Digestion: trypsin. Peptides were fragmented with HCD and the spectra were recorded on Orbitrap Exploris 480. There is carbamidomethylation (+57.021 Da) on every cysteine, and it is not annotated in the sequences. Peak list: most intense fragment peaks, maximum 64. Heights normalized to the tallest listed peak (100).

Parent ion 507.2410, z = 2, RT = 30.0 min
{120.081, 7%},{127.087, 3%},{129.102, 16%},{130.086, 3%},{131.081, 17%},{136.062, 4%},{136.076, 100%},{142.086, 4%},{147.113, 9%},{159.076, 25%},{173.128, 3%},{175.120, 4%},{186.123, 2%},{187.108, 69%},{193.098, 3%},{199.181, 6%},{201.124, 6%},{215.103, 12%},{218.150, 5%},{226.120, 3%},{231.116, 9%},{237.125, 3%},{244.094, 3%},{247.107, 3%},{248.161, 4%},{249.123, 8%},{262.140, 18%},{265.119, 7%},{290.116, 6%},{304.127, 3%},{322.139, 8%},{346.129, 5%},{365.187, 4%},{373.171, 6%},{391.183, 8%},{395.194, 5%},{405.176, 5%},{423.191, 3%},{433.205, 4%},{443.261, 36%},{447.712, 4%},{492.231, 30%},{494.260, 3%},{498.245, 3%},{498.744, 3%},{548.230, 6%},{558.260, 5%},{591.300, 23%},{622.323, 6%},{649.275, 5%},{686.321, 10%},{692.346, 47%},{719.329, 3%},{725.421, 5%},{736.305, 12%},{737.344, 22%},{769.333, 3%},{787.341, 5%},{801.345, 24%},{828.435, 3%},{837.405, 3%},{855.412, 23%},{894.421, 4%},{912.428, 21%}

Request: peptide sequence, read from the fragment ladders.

Precursor: m/z 507.2410; charge: 2+; neutral mass: 1012.467 Da.

Beginning at water plus a proton (19.018), read the y ions from the C-terminus:
y1 147.113: +128.095 = K
y2 262.140: +115.027 = D
y3 391.183: +129.043 = E
y4 492.231: +101.048 = T
y5 591.300: +99.069 = V
y6 692.346: +101.046 = T
y7 855.412: +163.066 = Y
y8 912.428: +57.016 = G
Delta (MH+ - last y): 101.05 = T

In the b series, reading runs from the N-terminus and begins at a proton (1.007):
b2 159.076: +158.069 = a gap that may be A + S, or G + T (this step gives no order)
b3 322.139: +163.063 = Y
b4 423.191: +101.052 = T

Peptide: TGYTVTEDK | calculated mass: 1012.471 Da.

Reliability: 99%
Peak labels:
  147.113 y1
  262.140 y2
  391.183 y3
  492.231 y4
  591.300 y5
  692.346 y6
  855.412 y7
  912.428 y8
  159.076 b2
  322.139 b3
  423.191 b4
  129.102 y1-H2O
  130.086 y1-NH3
  373.171 y3-H2O
  837.405 y7-H2O
  894.421 y8-H2O
  447.712 y8-H2O++
  304.127 b3-H2O
  405.176 b4-H2O
  131.081 a2
  395.194 a4
  173.128 TV-CO internal
  201.124 TV internal
  237.125 YT-CO internal
  247.107 YT-H2O internal
  265.119 YT internal
  136.076 imm(Y)